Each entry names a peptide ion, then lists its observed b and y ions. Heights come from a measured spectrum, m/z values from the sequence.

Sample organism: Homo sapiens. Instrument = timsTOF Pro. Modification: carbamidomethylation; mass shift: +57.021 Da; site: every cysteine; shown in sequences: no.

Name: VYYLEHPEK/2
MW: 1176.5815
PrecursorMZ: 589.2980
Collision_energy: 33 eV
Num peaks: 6
263.139 77 b2
373.208 76 y3
510.267 94 y4
752.394 83 y6
915.457 100 y7
1078.520 44 y8

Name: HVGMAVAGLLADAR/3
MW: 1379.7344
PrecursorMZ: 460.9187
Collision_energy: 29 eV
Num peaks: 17
237.135 32 b2
246.156 47 y2
294.156 25 b3
361.183 57 y3
425.197 34 b4
432.220 73 y4
496.234 18 b5
545.304 100 y5
568.300 24 b12(2+)
595.302 53 b6
658.388 22 y6
666.339 25 b7
715.410 62 y7
723.361 60 b8
786.447 67 y8
836.445 11 b9
885.515 17 y9

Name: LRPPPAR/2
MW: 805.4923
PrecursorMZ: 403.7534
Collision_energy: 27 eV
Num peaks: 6
270.192 67 b2
343.209 100 y3
367.245 70 b3
440.262 86 y4
537.314 74 y5
632.388 6 b6

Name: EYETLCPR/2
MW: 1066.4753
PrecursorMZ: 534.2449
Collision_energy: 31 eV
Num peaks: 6
272.172 77 y2
293.113 37 b2
432.202 59 y3
545.286 64 y4
646.334 40 y5
775.377 100 y6

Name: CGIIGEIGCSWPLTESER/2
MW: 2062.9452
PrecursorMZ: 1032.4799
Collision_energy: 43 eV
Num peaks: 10
331.143 100 b3
444.228 44 b4
621.284 69 y5
630.292 22 b6
743.376 27 b7
831.421 52 y7
1017.500 41 y8
1104.532 55 y9
1321.584 31 y11
1620.732 26 y14

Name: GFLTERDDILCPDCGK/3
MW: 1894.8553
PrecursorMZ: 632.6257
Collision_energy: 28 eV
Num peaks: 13
364.165 82 y3
479.192 52 y4
481.725 28 y8(2+)
576.245 82 y5
736.275 67 y6
739.324 83 y12(2+)
789.848 66 y13(2+)
846.390 63 y14(2+)
846.871 100 b14(2+)
849.359 75 y7
934.427 56 b8
1047.510 20 b9
1160.595 55 b10

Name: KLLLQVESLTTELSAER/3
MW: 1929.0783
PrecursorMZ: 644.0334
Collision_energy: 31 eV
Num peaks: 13
375.199 55 y3
403.206 92 y7(2+)
468.354 60 b4
563.348 80 b10(2+)
575.315 100 y5
695.481 51 b6
704.357 55 y6
805.405 33 y7
824.524 42 b7
906.453 39 y8
911.556 36 b8
1024.640 46 b9
1106.569 40 y10

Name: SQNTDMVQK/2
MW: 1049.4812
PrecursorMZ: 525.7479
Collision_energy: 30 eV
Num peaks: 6
374.240 31 y3
505.280 6 y4
546.215 35 b5
620.307 85 y5
721.355 36 y6
835.398 100 y7

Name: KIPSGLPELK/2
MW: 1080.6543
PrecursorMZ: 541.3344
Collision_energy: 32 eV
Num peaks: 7
486.292 29 y4
599.376 5 y5
656.398 22 y6
743.430 32 y7
822.472 11 b8
840.483 100 y8
953.567 8 y9